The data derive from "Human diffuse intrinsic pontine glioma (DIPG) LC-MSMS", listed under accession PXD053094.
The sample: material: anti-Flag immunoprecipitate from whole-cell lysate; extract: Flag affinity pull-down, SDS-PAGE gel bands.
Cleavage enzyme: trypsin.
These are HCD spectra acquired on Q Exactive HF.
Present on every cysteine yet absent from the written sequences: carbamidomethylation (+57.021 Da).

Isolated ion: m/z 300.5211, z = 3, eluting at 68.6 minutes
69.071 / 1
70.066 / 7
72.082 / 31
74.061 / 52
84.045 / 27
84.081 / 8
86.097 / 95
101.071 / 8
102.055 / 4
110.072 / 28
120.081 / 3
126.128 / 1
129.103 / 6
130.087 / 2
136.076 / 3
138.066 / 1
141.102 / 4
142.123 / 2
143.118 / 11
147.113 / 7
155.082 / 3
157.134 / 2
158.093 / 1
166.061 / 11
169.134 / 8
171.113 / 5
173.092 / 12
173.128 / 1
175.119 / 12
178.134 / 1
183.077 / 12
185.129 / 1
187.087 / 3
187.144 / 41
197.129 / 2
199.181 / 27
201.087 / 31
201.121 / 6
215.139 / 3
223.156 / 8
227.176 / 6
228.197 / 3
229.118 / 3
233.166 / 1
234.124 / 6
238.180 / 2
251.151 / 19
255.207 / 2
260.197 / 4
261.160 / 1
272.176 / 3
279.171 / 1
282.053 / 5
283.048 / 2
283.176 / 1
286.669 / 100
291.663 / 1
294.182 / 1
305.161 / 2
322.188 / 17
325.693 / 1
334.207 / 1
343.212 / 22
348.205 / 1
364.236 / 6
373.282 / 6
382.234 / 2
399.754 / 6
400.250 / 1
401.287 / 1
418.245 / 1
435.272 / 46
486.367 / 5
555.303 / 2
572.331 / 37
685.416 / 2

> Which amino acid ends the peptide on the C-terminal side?
Arginine [R].

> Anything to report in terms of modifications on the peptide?
None to report.

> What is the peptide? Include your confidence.
* TLIHLFR	99%

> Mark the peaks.
a1+ 74.061 | immonium L/I 86.097 | immonium H 110.072 | immonium F 120.081 | y1-NH3+ 158.093 | y1+ 175.119 | a2+ 187.144 | b2-H2O+ 197.129 | LI-CO internal 199.181 | b2+ 215.139 | IH-CO internal 223.156 | LI internal 227.176 | LF-CO internal 233.166 | IH internal 251.151 | LF internal 261.160 | y4++ 286.669 | y2-NH3+ 305.161 | y2+ 322.188 | y5++ 343.212 | LIH internal 364.236 | y6++ 399.754 | y3-NH3+ 418.245 | y3+ 435.272 | y4-NH3+ 555.303 | y4+ 572.331 | y5+ 685.416

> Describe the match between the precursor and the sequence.
Theoretical m/z 300.5202; mass error +2.9 ppm.

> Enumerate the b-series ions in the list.
b2.